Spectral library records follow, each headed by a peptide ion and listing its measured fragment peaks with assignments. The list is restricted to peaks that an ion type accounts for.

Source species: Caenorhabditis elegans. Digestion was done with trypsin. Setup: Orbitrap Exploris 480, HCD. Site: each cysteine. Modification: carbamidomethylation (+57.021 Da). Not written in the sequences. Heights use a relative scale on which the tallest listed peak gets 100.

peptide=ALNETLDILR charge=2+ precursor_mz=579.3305
Mz 157.133 Int 100 = a2
Mz 175.118 Int 19 = y1
Mz 185.128 Int 34 = b2
Mz 288.203 Int 9 = y2
Mz 299.169 Int 12 = b3
Mz 401.285 Int 15 = y3
Mz 516.312 Int 25 = y4
Mz 629.397 Int 34 = y5
Mz 730.443 Int 61 = y6
Mz 841.477 Int 8 = y7-H2O
Mz 859.475 Int 37 = y7
Mz 955.515 Int 5 = y8-H2O
Mz 956.509 Int 21 = y8-NH3
Mz 973.527 Int 81 = y8
Confidence: 99%

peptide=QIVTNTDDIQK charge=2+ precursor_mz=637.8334
Mz 129.101 Int 25 = y1-H2O
Mz 130.086 Int 10 = y1-NH3
Mz 147.112 Int 27 = y1
Mz 173.127 Int 13 = int VT-CO
Mz 201.122 Int 6 = int VT
Mz 214.154 Int 100 = a2
Mz 216.097 Int 6 = int TN
Mz 224.137 Int 36 = b2-H2O
Mz 225.121 Int 7 = b2-NH3
Mz 242.149 Int 43 = b2
Mz 257.160 Int 12 = y2-H2O
Mz 258.143 Int 20 = y2-NH3
Mz 275.169 Int 14 = y2
Mz 323.205 Int 17 = b3-H2O
Mz 324.193 Int 13 = b3-NH3
Mz 341.218 Int 10 = b3
Mz 388.253 Int 16 = y3
Mz 425.237 Int 8 = b4-NH3
Mz 446.151 Int 6 = int NTDD
Mz 458.720 Int 6 = y8-H2O++
Mz 459.214 Int 13 = y8-NH3++
Mz 503.280 Int 15 = y4
Mz 508.754 Int 8 = y9-NH3++
Mz 618.306 Int 13 = y5
Mz 628.827 Int 64 = precursor-H2O++
Mz 719.349 Int 24 = y6
Mz 816.364 Int 6 = y7-NH3
Mz 833.399 Int 36 = y7
Mz 869.390 Int 28 = b8-H2O
Mz 917.414 Int 13 = y8-NH3
Mz 934.440 Int 77 = y8
Mz 1016.469 Int 7 = y9-NH3
Mz 1033.507 Int 75 = y9
Confidence: 99%

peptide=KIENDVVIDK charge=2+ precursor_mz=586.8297
Mz 129.101 Int 100 = y1-H2O
Mz 130.086 Int 13 = y1-NH3
Mz 147.112 Int 30 = y1
Mz 201.122 Int 11 = int ID-CO
Mz 214.190 Int 3 = a2
Mz 225.158 Int 4 = b2-NH3
Mz 229.117 Int 15 = int ID
Mz 242.186 Int 6 = b2
Mz 244.129 Int 6 = y2-H2O
Mz 245.112 Int 4 = y2-NH3
Mz 262.138 Int 41 = y2
Mz 341.107 Int 4 = int END-H2O
Mz 359.119 Int 4 = int END
Mz 371.229 Int 6 = b3
Mz 375.222 Int 21 = y3
Mz 458.183 Int 7 = int ENDV
Mz 474.293 Int 11 = y4
Mz 573.360 Int 6 = y5
Mz 583.277 Int 3 = b5-NH3
Mz 600.300 Int 9 = b5
Mz 682.344 Int 4 = b6-NH3
Mz 699.362 Int 11 = b6
Mz 781.409 Int 5 = b7-NH3
Mz 798.428 Int 23 = b7
Mz 802.425 Int 9 = y7
Mz 911.512 Int 10 = b8
Mz 913.466 Int 5 = y8-H2O
Mz 931.468 Int 43 = y8
Mz 1026.548 Int 10 = b9
Mz 1044.552 Int 26 = y9
Confidence: 99%